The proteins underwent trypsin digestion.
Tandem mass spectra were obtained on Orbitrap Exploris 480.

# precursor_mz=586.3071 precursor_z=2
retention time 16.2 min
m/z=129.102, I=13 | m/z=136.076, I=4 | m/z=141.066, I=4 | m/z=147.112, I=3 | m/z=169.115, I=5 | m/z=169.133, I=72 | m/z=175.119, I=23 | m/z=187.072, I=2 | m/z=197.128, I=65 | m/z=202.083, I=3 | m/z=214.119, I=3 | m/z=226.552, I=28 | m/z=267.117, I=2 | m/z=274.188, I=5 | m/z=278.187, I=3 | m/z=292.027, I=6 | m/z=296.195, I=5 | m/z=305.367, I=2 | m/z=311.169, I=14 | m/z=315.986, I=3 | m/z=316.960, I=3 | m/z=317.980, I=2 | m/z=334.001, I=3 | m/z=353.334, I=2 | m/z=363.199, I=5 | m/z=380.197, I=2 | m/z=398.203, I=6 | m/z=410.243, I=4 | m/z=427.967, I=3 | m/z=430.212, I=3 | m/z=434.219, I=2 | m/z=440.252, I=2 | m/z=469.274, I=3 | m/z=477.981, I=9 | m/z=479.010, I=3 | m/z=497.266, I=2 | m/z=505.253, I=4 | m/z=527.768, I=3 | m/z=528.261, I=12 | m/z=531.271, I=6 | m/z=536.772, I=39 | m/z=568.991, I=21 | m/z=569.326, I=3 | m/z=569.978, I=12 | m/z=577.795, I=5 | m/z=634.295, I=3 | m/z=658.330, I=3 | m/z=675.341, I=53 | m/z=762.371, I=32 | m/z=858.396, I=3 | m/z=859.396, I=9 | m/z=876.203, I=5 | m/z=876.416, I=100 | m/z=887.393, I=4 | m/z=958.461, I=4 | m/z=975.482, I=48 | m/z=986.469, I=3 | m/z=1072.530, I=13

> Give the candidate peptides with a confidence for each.
VPVNSPSQSTR
Certainty: 0.99

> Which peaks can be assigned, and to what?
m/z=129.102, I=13 unassigned | m/z=136.076, I=4 unassigned | m/z=141.066, I=4 unassigned | m/z=147.112, I=3 unassigned | m/z=169.115, I=5 unassigned | m/z=169.133, I=72 a2 | m/z=175.119, I=23 y1 | m/z=187.072, I=2 unassigned | m/z=197.128, I=65 b2 | m/z=202.083, I=3 internal NS | m/z=214.119, I=3 internal VN | m/z=226.552, I=28 unassigned | m/z=267.117, I=2 unassigned | m/z=274.188, I=5 unassigned | m/z=278.187, I=3 b3-H2O | m/z=292.027, I=6 unassigned | m/z=296.195, I=5 b3 | m/z=305.367, I=2 unassigned | m/z=311.169, I=14 internal PVN | m/z=315.986, I=3 unassigned | m/z=316.960, I=3 unassigned | m/z=317.980, I=2 unassigned | m/z=334.001, I=3 unassigned | m/z=353.334, I=2 unassigned | m/z=363.199, I=5 y3 | m/z=380.197, I=2 unassigned | m/z=398.203, I=6 internal PVNS | m/z=410.243, I=4 b4 | m/z=427.967, I=3 unassigned | m/z=430.212, I=3 unassigned | m/z=434.219, I=2 unassigned | m/z=440.252, I=2 unassigned | m/z=469.274, I=3 a5 | m/z=477.981, I=9 unassigned | m/z=479.010, I=3 unassigned | m/z=497.266, I=2 b5 | m/z=505.253, I=4 unassigned | m/z=527.768, I=3 y10-H2O(2+) | m/z=528.261, I=12 y10-NH3(2+) | m/z=531.271, I=6 unassigned | m/z=536.772, I=39 y10(2+) | m/z=568.991, I=21 unassigned | m/z=569.326, I=3 unassigned | m/z=569.978, I=12 unassigned | m/z=577.795, I=5 p-NH3(2+) | m/z=634.295, I=3 unassigned | m/z=658.330, I=3 unassigned | m/z=675.341, I=53 y6 | m/z=762.371, I=32 y7 | m/z=858.396, I=3 y8-H2O | m/z=859.396, I=9 y8-NH3 | m/z=876.203, I=5 unassigned | m/z=876.416, I=100 y8 | m/z=887.393, I=4 unassigned | m/z=958.461, I=4 y9-NH3 | m/z=975.482, I=48 y9 | m/z=986.469, I=3 unassigned | m/z=1072.530, I=13 y10

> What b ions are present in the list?
b2, b3, b4 and b5.

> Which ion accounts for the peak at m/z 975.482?
m/z 975.482 is identified as y9, representing the last 9 residues (VNSPSQSTR), charge 1+.

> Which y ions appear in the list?
y1, y3, y6, y7, y8, y9 and y10.